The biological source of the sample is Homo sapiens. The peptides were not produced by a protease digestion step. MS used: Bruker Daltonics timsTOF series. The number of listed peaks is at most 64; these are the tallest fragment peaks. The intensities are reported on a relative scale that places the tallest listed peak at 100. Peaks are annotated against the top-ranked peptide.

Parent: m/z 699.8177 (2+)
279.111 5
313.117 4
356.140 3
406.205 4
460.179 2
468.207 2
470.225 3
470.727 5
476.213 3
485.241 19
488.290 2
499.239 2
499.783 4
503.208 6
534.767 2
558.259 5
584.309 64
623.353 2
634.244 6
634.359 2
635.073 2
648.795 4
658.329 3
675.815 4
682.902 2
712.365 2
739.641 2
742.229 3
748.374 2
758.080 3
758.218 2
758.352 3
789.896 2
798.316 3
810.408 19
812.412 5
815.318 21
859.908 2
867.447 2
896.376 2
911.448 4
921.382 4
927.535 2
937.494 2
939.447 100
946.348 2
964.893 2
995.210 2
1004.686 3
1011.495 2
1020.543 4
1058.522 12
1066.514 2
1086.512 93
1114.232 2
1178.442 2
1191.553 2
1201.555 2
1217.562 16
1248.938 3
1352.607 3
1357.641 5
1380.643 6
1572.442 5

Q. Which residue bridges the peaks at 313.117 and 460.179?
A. Spacing 147.062 -> phenylalanine (F), residue mass 147.068.

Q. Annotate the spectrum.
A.
internal-FM 279.11
y2 313.12
internal-PEE 356.14
y3 460.18
b4-17 468.21
b8(2+) 470.23
b4 485.24
internal-PEEF 503.21
b5 584.31
internal-PEEFM 634.24
b7 810.41
y6 815.32
y7-18 896.38
a8 911.45
b8 939.45
a9 1058.52
b9 1086.51
b10 1217.56

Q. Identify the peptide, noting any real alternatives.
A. RVNDVPEEFMY, firm

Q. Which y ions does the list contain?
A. y2, y3 and y6.

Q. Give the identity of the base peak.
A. It is b8 at m/z 939.447: the first 8 residues (RVNDVPEE), charge 1+.